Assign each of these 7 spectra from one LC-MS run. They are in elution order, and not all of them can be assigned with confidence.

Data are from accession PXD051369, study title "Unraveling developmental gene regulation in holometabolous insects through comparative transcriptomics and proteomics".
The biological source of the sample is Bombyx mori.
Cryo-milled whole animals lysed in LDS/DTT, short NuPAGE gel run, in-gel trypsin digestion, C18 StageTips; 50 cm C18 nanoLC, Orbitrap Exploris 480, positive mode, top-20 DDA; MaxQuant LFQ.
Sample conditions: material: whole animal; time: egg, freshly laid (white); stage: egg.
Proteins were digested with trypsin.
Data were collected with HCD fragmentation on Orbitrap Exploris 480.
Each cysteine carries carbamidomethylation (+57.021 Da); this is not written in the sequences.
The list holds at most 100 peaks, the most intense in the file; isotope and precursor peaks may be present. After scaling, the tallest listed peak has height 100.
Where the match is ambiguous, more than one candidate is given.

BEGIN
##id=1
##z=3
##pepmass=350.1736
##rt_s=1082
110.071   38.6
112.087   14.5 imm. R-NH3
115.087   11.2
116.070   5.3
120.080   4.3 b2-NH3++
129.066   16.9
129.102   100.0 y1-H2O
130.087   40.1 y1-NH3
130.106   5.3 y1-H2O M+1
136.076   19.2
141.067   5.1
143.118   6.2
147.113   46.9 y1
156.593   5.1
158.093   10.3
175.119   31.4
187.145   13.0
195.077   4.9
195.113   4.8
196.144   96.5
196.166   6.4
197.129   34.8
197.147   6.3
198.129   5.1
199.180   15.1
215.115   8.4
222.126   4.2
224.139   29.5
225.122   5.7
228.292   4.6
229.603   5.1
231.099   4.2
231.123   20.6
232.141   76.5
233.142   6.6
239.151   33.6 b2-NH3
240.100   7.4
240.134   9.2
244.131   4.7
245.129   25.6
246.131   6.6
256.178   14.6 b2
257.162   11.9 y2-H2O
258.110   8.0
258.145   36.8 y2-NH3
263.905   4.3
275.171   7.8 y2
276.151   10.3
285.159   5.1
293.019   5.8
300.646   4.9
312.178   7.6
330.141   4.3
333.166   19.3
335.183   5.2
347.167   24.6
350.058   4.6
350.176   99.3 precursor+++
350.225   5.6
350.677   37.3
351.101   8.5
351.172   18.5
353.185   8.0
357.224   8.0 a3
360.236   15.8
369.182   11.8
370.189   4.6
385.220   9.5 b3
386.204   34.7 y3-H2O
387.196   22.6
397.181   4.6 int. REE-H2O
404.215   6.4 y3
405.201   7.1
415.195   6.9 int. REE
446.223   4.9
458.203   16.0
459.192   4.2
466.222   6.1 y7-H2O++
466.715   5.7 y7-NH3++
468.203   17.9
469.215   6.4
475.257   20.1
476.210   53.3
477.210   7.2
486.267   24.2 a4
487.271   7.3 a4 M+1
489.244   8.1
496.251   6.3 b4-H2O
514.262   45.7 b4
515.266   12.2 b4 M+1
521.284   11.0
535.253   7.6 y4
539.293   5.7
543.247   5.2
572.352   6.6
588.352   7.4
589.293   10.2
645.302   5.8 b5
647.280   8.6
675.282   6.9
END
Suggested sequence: VREEMEQK - 0.95
Theoretical neutral mass: 1047.5019 Da
Precursor mass error: -2.8 ppm
Bond coverage: 6 of 7
Source protein: Major facilitator superfamily (MFS) profile domain-containing protein (A0A8R1WIT3)
Residues: 503-510
Species: Bombyx mori
Observed mass: 1047.499 Da
Order taken from the database: V1-R2

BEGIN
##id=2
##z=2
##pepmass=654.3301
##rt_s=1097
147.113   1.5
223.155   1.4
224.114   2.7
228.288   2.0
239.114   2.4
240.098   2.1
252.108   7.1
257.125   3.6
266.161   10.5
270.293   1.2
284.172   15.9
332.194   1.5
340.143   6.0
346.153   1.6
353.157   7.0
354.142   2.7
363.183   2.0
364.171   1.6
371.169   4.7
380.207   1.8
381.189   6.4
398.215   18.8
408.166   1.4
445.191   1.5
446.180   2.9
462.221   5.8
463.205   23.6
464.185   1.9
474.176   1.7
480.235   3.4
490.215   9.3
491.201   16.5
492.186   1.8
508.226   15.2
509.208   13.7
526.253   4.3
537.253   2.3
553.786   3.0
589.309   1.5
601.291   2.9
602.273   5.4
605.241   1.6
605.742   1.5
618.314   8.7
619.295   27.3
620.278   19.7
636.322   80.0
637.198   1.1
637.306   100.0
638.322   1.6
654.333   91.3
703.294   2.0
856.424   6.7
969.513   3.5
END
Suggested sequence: not identified
Observed mass: 1306.646 Da

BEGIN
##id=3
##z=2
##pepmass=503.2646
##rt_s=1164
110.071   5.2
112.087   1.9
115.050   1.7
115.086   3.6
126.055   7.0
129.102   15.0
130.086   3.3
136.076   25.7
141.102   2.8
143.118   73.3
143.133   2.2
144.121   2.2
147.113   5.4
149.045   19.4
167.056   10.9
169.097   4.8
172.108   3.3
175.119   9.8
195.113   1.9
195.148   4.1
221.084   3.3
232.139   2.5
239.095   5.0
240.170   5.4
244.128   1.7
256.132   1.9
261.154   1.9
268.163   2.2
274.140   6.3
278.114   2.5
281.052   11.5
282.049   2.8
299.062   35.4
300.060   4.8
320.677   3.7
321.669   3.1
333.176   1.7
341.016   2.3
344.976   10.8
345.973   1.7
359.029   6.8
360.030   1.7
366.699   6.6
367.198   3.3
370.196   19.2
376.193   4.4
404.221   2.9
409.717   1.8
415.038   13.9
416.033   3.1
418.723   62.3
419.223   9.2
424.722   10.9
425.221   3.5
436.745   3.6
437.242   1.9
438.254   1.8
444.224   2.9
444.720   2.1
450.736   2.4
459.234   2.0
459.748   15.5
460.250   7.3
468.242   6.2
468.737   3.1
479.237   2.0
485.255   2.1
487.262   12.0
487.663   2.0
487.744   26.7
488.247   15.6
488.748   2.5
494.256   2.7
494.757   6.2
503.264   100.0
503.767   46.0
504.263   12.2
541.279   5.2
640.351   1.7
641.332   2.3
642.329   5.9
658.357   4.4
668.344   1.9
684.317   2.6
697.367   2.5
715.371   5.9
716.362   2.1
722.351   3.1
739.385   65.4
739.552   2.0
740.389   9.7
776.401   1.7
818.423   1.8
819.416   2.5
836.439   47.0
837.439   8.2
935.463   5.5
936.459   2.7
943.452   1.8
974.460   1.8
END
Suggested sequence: unassigned
Observed mass: 1004.515 Da

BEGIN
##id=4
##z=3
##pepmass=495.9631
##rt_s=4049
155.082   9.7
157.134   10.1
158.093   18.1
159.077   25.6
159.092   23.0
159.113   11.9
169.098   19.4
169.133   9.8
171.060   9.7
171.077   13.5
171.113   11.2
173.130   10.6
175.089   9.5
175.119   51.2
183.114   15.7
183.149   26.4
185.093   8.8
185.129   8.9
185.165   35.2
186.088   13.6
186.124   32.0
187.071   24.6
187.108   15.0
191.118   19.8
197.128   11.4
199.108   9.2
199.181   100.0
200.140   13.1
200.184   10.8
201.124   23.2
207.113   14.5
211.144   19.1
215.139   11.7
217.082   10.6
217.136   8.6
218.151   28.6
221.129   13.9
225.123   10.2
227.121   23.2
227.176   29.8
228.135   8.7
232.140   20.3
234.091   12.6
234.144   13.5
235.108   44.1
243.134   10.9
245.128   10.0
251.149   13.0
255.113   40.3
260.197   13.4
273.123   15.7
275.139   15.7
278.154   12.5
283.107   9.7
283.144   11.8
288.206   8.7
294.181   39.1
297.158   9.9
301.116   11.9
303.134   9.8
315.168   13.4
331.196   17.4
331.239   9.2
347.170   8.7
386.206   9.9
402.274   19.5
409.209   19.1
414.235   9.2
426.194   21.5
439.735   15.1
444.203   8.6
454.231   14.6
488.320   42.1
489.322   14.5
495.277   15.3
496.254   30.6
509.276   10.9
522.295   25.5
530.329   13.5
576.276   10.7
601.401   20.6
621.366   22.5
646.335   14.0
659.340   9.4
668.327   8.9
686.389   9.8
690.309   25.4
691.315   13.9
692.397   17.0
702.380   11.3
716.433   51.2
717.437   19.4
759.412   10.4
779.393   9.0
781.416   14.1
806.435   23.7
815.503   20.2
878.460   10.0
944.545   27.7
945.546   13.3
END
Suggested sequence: not identified
Observed mass: 1484.867 Da

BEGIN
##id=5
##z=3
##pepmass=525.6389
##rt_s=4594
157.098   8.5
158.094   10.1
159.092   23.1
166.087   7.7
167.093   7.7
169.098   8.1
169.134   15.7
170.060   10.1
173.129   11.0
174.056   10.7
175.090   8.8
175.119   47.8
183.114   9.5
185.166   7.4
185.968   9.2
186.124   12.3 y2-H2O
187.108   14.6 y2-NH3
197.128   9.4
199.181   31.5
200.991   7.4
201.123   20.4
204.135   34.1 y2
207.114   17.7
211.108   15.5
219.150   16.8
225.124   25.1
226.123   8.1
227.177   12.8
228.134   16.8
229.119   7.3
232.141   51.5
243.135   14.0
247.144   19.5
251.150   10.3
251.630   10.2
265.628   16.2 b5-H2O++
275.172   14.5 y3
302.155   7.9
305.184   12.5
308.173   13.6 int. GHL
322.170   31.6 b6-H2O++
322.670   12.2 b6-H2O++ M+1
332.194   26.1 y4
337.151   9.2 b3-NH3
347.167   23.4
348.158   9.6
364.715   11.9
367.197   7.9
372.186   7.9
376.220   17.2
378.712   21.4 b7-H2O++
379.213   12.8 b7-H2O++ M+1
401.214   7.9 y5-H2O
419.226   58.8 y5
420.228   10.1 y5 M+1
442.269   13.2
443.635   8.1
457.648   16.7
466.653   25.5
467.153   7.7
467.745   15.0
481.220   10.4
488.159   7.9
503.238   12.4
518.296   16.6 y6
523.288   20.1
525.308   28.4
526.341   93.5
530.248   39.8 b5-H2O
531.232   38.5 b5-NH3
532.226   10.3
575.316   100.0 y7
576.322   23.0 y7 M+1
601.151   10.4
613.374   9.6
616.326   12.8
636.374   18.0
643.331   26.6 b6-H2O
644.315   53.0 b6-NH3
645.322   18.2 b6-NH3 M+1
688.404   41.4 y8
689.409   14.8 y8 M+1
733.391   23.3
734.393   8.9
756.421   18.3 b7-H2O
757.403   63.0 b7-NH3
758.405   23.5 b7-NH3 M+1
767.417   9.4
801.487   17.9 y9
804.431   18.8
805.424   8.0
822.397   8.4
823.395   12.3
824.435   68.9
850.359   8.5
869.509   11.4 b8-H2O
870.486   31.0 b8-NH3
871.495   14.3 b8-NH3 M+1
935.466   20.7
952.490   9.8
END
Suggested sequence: QPQGHLLLIGVSGAGK - 0.99
Theoretical neutral mass: 1573.8940 Da
Precursor mass error: +0.5 ppm
Bond coverage: 8 of 15
Observed mass: 1573.895 Da
Order taken from the database: Q1-L7, G15-K16

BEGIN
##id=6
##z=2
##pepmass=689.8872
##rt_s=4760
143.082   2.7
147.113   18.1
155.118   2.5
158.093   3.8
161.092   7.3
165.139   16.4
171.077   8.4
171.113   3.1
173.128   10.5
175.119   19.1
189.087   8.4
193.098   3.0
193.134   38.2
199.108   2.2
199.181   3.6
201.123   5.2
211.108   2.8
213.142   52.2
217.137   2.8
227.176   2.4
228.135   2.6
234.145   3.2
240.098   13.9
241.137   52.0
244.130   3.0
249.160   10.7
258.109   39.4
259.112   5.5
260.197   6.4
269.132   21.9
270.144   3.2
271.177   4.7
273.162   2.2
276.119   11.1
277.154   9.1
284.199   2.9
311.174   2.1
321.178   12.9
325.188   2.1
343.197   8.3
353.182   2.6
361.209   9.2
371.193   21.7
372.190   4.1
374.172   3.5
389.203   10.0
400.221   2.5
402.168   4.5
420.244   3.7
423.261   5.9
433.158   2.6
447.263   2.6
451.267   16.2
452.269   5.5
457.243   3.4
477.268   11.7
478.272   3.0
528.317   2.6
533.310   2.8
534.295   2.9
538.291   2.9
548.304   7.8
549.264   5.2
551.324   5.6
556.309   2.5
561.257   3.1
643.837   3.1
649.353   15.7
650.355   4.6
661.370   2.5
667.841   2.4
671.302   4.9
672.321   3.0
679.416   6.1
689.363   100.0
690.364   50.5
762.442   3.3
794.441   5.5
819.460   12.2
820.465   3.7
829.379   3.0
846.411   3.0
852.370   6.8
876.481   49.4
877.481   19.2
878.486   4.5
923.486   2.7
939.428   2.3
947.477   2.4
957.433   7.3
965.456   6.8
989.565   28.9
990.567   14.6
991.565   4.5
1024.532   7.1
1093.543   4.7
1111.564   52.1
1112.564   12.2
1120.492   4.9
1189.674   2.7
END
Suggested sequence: not identified
Observed mass: 1377.760 Da

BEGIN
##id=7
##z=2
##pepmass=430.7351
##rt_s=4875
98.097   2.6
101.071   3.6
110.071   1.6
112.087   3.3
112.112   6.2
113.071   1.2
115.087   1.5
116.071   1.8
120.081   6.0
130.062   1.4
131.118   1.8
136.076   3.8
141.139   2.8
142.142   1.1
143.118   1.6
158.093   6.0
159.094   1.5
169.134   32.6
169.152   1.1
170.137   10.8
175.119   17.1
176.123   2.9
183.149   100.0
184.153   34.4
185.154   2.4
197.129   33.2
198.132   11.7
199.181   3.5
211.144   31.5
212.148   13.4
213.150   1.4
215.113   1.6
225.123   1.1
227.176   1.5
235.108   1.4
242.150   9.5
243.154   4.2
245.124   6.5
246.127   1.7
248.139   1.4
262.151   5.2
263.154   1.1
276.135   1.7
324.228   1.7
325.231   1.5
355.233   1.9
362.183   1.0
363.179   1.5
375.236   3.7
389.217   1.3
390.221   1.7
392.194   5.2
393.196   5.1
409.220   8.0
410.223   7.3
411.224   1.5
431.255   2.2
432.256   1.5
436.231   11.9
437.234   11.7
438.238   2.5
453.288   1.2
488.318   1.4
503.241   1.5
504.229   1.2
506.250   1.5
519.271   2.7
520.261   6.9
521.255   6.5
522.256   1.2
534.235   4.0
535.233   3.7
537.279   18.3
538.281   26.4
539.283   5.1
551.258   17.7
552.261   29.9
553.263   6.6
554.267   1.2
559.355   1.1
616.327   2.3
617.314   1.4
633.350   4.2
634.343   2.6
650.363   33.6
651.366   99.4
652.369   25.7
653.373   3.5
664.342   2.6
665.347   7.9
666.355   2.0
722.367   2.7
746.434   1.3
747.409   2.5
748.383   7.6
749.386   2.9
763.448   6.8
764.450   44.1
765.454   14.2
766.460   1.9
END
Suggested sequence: no confident match
Observed mass: 859.456 Da